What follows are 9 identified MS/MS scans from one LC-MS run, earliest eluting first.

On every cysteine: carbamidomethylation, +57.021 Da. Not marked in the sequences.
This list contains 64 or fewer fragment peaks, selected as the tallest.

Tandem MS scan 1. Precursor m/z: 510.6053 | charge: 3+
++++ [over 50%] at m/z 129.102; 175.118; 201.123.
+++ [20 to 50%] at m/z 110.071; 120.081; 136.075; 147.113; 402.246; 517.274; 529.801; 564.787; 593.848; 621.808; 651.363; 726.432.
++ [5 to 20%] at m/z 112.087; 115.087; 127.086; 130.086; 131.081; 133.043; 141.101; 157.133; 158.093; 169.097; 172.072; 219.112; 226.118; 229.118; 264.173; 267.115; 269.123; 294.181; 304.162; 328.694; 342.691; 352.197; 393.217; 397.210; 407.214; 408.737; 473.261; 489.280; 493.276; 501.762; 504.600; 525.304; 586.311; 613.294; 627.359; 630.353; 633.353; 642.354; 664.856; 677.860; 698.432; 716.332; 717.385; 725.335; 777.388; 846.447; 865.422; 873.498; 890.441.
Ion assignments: 175.12 y1 +R; 402.25 y3 +NI; 517.27 y4 +D; 630.35 y5 +L; 717.39 y6 +S; 342.69 b5²⁺; 407.21 b6²⁺ +E; 564.79 b9²⁺ +SLD; 621.81 b10²⁺ +N; 158.09 y1-NH3; 127.09 b2-NH3²⁺; 613.29 b10-NH3²⁺; 504.60 p-H2O³⁺; 112.09 immonium R-NH3
Sequences that fit:
1. LRREEESLDNIR - near certain

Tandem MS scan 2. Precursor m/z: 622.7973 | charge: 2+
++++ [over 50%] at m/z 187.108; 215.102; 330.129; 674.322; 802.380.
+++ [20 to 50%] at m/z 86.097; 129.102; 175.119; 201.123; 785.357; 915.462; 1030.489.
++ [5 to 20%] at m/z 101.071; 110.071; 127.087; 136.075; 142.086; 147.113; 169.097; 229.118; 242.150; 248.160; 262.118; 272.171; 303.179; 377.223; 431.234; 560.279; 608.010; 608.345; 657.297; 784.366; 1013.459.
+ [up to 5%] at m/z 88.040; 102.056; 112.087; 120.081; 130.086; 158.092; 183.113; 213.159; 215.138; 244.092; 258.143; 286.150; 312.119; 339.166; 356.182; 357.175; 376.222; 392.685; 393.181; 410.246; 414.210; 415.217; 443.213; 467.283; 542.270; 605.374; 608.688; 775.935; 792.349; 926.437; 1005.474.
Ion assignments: 175.12 y1 +R; 303.18 y2 +Q; 431.23 y3 +Q; 560.28 y4 +E; 674.32 y5 +N; 802.38 y6 +Q; 915.46 y7 +L; 1030.49 y8 +D; 215.10 b2 +DV; 330.13 b3 +D; 443.21 b4 +L; 158.09 y1-NH3; 286.15 y2-NH3; 414.21 y3-NH3; 542.27 y4-H2O; 657.30 y5-NH3; 784.37 y6-H2O; 785.36 y6-NH3; 392.69 y6-H2O²⁺; 393.18 y6-NH3²⁺; 1013.46 y8-NH3; 312.12 b3-H2O; 88.04 a1; 187.11 a2; 415.22 a4; 201.12 int. DL-CO; 229.12 int. DL; 242.15 int. LQ; 244.09 int. NE; 357.18 int. DLQ; 86.10 immonium L/I; 101.07 immonium Q; 102.06 immonium E; 112.09 immonium R-NH3
Sequences that fit:
1. DVDLQNEQQR - near certain

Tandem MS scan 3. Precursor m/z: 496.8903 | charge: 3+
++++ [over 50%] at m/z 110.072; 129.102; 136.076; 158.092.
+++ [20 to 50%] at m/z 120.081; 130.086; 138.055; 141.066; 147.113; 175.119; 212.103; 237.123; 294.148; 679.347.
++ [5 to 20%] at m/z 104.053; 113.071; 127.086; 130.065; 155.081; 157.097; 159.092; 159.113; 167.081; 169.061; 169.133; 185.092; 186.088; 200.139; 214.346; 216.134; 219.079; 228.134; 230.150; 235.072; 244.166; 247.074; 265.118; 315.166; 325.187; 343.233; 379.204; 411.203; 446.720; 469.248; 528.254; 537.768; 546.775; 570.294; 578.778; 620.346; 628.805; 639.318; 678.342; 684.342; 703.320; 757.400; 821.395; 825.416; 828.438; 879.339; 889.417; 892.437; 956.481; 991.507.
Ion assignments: 147.11 y1 +K; 294.15 y2 +M(ox); 570.29 y4 +YL; 684.34 y5 +N; 821.40 y6 +H; 411.20 y6²⁺; 892.44 y7 +A; 446.72 y7²⁺; 528.25 y8²⁺ +Y; 578.78 y9²⁺ +T; 186.09 b2 +NA; 129.10 y1-H2O; 130.09 y1-NH3; 230.15 y2-CH4SO; 343.23 y3-CH4SO; 757.40 y6-CH4SO; 379.20 y6-CH4SO²⁺; 828.44 y7-CH4SO; 991.51 y8-CH4SO; 546.78 y9-CH4SO²⁺; 169.06 b2-NH3; 158.09 a2; 104.05 immonium M; 110.07 immonium H; 136.08 immonium Y
Sequences that fit:
1. NAM(ox)TYAHNYLM(ox)K - near certain

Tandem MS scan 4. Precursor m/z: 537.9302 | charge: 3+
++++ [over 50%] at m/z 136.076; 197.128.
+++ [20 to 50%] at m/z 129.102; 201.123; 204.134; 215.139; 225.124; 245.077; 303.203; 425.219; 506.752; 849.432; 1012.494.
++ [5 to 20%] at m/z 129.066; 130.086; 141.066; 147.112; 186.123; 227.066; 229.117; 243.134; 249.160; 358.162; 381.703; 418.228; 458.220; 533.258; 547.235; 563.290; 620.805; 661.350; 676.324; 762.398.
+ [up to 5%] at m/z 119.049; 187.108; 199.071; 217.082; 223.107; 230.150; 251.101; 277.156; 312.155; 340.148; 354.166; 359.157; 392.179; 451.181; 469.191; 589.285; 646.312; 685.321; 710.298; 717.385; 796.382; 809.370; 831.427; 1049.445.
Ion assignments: 147.11 y1 +K; 204.13 y2 +G; 303.20 y3 +V; 418.23 y4 +D; 533.26 y5 +D; 661.35 y6 +K; 762.40 y7 +T; 381.70 y7²⁺; 849.43 y8 +S; 425.22 y8²⁺; 1012.49 y9 +Y; 506.75 y9²⁺; 563.29 y10²⁺ +L; 620.81 y11²⁺ +D; 685.32 y12²⁺ +E; 243.13 b2 +EL; 129.10 y1-H2O; 130.09 y1-NH3; 186.12 y2-H2O; 187.11 y2-NH3; 831.43 y8-H2O; 676.32 y12-H2O²⁺; 225.12 b2-H2O; 354.17 b3-H2O; 469.19 b4-H2O; 215.14 a2; 201.12 int. DL-CO; 217.08 int. ED-CO; 223.11 int. YS-CO; 227.07 int. ED-H2O; 229.12 int. DL; 230.15 int. TK; 245.08 int. ED; 249.16 int. LY-CO; 251.10 int. YS; 277.16 int. LY; 340.15 int. LED-H2O; 358.16 int. LED; 359.16 int. KDD; 392.18 int. DLY; 136.08 immonium Y
Sequences that fit:
1. ELEDLYSTKDDVGK - near certain

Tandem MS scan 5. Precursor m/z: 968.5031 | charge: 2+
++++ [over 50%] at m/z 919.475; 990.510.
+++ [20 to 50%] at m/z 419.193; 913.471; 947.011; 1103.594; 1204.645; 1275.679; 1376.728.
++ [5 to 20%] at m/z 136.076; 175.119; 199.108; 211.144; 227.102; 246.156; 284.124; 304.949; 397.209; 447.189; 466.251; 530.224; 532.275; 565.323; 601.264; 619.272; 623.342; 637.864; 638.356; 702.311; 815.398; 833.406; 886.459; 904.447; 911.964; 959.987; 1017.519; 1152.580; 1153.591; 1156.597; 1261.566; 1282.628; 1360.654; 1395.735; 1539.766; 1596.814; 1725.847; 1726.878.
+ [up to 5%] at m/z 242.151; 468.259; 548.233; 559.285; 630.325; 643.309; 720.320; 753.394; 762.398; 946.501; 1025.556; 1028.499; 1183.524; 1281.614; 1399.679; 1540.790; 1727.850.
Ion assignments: 175.12 y1 +R; 466.25 y4 +GPH; 565.32 y5 +V; 919.48 y8 +PQE; 990.51 y9 +A; 1103.59 y10 +L; 1204.65 y11 +T; 1275.68 y12 +A; 1376.73 y13 +T; 1596.81 y15 +GY; 1725.85 y16 +E; 911.96 y17²⁺ +P; 211.14 b2 +IP; 397.21 b4 +EG; 833.41 b8; 1017.52 b10 +LA; 643.31 b6-H2O; 815.40 b8-H2O; 959.99 p-NH3²⁺; 199.11 int. PE-CO; 227.10 int. PE; 284.12 int. PEG; 447.19 int. PEGY; 548.23 int. PEGYT; 619.27 int. PEGYTA; 136.08 immonium Y
Sequences that fit:
1. IPEGYTATLAPQEVGPHR - near certain

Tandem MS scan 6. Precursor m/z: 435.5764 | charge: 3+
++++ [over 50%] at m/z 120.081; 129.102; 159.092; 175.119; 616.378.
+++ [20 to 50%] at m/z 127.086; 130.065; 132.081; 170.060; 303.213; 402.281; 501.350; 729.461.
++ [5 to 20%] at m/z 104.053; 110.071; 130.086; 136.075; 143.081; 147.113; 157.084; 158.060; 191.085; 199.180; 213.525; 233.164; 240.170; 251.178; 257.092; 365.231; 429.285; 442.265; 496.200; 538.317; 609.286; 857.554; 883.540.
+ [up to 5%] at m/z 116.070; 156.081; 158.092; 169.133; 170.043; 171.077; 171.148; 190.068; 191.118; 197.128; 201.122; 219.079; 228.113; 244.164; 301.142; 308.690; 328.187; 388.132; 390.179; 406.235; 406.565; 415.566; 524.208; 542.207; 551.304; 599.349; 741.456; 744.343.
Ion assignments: 147.11 y1 +K; 501.35 y5; 251.18 y5²⁺; 616.38 y6 +D; 308.69 y6²⁺; 729.46 y7 +L; 365.23 y7²⁺; 328.19 b3 +IDV; 129.10 y1-H2O; 130.09 y1-NH3; 599.35 y6-NH3; 201.12 a2; 104.05 immonium M
Sequences that fit:
1. IDVM(ox)TLDGVVVK - very likely

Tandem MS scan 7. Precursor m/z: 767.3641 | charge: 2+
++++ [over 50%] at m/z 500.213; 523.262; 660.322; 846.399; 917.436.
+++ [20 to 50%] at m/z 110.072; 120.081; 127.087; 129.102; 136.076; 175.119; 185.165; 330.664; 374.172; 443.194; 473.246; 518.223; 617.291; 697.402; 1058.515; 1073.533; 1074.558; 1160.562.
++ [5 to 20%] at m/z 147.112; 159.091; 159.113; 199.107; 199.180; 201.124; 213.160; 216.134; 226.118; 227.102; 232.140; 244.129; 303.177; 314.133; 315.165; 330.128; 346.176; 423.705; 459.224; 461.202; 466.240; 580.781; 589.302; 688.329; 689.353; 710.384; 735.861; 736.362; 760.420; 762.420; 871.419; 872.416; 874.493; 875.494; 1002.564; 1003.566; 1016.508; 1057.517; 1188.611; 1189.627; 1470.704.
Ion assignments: 175.12 y1 +R; 232.14 y2 +G; 303.18 y3 +A; 466.24 y4 +Y; 523.26 y5 +G; 660.32 y6 +H; 846.40 y7 +W; 423.71 y7²⁺; 917.44 y8 +A; 459.22 y8²⁺; 1016.51 y9 +V; 1073.53 y10 +G; 1160.56 y11 +S; 580.78 y11²⁺; 374.17 b3 +(pyro)-QYV; 461.20 b4 +S; 518.22 b5 +G; 617.29 b6 +V; 688.33 b7 +A; 443.19 b4-H2O; 500.21 b5-H2O; 346.18 a3; 226.12 int. VSG-H2O; 244.13 int. VSG; 315.17 int. SGVA; 110.07 immonium H; 136.08 immonium Y; 159.09 immonium W
Sequences that fit:
1. (pyro)-QYVSGVAWHGYAGR - near certain

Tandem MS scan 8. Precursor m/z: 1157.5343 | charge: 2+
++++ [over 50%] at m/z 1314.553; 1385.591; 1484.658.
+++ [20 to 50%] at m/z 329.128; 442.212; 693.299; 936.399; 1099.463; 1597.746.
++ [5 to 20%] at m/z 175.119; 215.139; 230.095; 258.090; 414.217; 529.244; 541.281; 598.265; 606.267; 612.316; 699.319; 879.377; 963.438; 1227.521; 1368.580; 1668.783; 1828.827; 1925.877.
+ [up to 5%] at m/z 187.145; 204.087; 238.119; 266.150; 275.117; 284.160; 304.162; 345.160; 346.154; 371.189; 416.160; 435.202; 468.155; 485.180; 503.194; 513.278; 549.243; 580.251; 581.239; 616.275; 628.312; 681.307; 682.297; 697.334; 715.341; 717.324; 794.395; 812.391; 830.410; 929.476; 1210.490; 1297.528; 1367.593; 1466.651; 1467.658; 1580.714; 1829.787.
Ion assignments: 175.12 y1 +R; 304.16 y2 +E; 435.20 y3 +M; 549.24 y4 +N; 606.27 y5 +G; 693.30 y6 +S; 879.38 y7 +W; 936.40 y8 +G; 1099.46 y9 +Y; 1227.52 y10 +Q; 1314.55 y11 +S; 1385.59 y12 +A; 1484.66 y13 +V; 1597.75 y14 +L; 1668.78 y15 +A; 1828.83 y16 +C; 1925.88 y17 +P; 963.44 y17²⁺; 215.14 b2 +LT; 717.32 b7; 830.41 b8 +L; 929.48 b9 +V; 1210.49 y10-NH3; 1297.53 y11-NH3; 1367.59 y12-H2O; 1466.65 y13-H2O; 1580.71 y14-NH3; 284.16 b3-H2O; 371.19 b4-H2O; 699.32 b7-H2O; 812.39 b8-H2O; 187.15 a2; 230.10 int. PC-CO; 258.09 int. PC; 329.13 int. PCA; 345.16 int. CAL; 416.16 int. SPCA; 442.21 int. PCAL; 541.28 int. PCALV; 612.32 int. PCALVA; 1467.66 y13-H2O+i
Sequences that fit:
1. LTSSPCALVASQYGWSGNMER - near certain

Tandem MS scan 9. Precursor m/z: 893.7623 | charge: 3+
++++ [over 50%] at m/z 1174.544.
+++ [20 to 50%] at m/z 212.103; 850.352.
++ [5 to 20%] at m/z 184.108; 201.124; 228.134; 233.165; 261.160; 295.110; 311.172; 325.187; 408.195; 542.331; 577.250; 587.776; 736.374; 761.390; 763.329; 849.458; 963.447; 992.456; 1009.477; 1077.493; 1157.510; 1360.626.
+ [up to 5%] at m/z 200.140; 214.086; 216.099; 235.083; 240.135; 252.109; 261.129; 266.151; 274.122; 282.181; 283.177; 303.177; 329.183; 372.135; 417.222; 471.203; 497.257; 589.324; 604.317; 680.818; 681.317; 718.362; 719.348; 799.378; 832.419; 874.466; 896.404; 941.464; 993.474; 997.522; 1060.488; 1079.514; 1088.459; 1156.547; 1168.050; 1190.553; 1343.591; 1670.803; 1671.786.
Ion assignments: 303.18 y2 +QR; 417.22 y3 +N; 577.25 y4 +C; 763.33 y5 +W; 850.35 y6 +S; 963.45 y7 +L; 1077.49 y8 +N; 1174.54 y9 +P; 587.78 y9²⁺; 1360.63 y10 +W; 680.82 y10²⁺; 1670.80 y13 +PNV; 261.16 b2 +IF; 408.20 b3 +M(ox); 736.37 b6 +ITN; 849.46 b7 +L; 1009.48 b8 +C; 1156.55 y9-H2O; 1157.51 y9-NH3; 1343.59 y10-NH3; 604.32 b5-H2O; 718.36 b6-H2O; 719.35 b6-NH3; 832.42 b7-NH3; 992.46 b8-NH3; 233.17 a2; 184.11 int. PN-CO; 200.14 int. NL-CO; 201.12 int. LS; 212.10 int. PN; 216.10 int. TN; 228.13 int. NL; 261.13 int. M(ox)I; 274.12 int. LC; 295.11 int. FM(ox); 311.17 int. PNV; 325.19 int. PNL; 329.18 int. ITN; 372.14 int. CPN; 471.20 int. CPNV; 681.32 y10²⁺+i
Sequences that fit:
1. IFM(ox)ITNLCPNVWPNLSWCNQR - near certain

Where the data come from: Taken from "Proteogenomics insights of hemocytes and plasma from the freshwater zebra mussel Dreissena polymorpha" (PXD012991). Species of origin: Dreissena polymorpha. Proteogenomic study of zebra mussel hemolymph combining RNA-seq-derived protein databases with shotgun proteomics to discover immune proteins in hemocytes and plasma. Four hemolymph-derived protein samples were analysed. Digestion protease: trypsin. Data were collected on Q Exactive.